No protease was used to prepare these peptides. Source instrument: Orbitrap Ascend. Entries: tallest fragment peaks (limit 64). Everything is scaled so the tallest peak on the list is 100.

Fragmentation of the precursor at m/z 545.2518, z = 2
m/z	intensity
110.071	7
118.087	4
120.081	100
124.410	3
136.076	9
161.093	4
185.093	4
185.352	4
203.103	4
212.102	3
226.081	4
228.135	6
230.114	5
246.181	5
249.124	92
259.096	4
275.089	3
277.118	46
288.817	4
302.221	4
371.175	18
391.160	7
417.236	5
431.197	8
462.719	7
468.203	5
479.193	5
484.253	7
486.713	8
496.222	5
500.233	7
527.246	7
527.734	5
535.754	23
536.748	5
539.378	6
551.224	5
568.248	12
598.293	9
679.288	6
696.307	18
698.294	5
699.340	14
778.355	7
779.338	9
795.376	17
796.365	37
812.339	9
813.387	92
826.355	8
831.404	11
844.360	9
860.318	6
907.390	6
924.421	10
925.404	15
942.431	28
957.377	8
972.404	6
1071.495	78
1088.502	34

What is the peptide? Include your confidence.
FENTNHTQV - 99%

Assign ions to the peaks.
118.09 (y1 +V), 484.25 (y4 +HTQ), 598.29 (y5 +N), 699.34 (y6 +T), 813.39 (y7 +N), 942.43 (y8 +E), 277.12 (b2 +FE), 391.16 (b3 +N), 844.36 (b7), 486.71 (b8²⁺ +Q), 228.14 (y2-H2O), 795.38 (y7-H2O), 796.37 (y7-NH3), 924.42 (y8-H2O), 925.40 (y8-NH3), 826.36 (b7-H2O), 249.12 (a2), 212.10 (int. TQ-H2O), 230.11 (int. TQ), 110.07 (immonium H), 120.08 (immonium F)

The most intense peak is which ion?
m/z: 120.081 | Ion: immonium F | Description: the immonium ion of phenylalanine

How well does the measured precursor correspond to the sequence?
m/z (calc) = 545.2516; error = +0.3 ppm.

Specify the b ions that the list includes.
b2, b3, b7 and b8.

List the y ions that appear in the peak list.
y1, y4, y5, y6, y7 and y8.